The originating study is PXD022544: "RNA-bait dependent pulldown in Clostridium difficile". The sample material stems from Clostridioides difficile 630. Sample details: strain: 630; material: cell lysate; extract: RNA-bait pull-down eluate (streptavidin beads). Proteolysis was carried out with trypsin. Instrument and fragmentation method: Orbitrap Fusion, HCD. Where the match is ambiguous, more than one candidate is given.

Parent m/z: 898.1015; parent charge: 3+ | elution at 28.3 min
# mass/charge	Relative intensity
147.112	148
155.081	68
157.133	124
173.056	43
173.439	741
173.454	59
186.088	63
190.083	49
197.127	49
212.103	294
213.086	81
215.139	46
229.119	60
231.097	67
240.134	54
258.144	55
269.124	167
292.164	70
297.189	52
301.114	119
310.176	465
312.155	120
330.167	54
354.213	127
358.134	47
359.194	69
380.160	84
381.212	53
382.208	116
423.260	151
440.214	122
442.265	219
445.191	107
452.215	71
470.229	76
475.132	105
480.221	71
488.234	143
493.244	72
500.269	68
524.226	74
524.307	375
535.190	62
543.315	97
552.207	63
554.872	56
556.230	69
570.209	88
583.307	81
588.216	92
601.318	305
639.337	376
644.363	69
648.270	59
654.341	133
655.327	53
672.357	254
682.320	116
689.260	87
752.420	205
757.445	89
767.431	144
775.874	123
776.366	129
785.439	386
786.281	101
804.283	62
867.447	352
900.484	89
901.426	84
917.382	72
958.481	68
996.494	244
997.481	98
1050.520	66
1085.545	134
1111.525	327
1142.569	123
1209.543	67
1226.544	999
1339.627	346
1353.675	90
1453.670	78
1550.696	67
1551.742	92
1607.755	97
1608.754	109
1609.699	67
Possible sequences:
1. ALKETEIN(+0.98)GQGPNIDDEDIDTLYK	95%
Modifications: deamidation on N8 | Chemical formula: C115H182N28O46 | Calculated mass: 2691.2763 Da | Matched intensity: 69% | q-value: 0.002 | Organism: Clostridioides difficile | Observed mass: 2691.283 Da | Residues the ladder does not order: A1-E4, N8-Q10
Marked peaks:
* 147.112 = y1
* 310.176 = y2
* 423.260 = y3
* 524.307 = y4
* 639.337 = y5
* 752.420 = y6
* 867.447 = y7
* 996.494 = y8
* 1111.525 = y9
* 1226.544 = y10
* 1339.627 = y11
* 1453.670 = y12
* 775.874 = y13²⁺
* 1607.755 = y14
* 442.265 = b4
* 543.315 = b5
* 672.357 = b6
* 785.439 = b7
* 1085.545 = b10
* 1142.569 = b11
* 1353.675 = b13
* 292.164 = y2-H2O
* 654.341 = b6-H2O
* 655.327 = b6-NH3
* 767.431 = b7-H2O
* 157.133 = a2
* 644.363 = a6
* 757.445 = a7
* 155.081 = internal GP
* 173.056 = internal N(+0.98)G
* 186.088 = internal GQ
* 197.127 = internal TL-H2O
* 212.103 = internal PN
* 213.086 = internal ET-H2O
* 215.139 = internal TL
* 229.119 = internal IN(+0.98)
* 231.097 = internal ET
* 240.134 = internal KE-H2O
* 258.144 = internal KE
* 269.124 = internal GPN
* 301.114 = internal N(+0.98)GQ
* 312.155 = internal IDT-H2O
* 330.167 = internal IDT
* 358.134 = internal N(+0.98)GQG
* 359.194 = internal KET
* 382.208 = internal GPNI
* 440.214 = internal PNID
* 445.191 = internal DIDT
* 475.132 = internal DDED
* 488.234 = internal KETE
* 1608.754 = y14 13C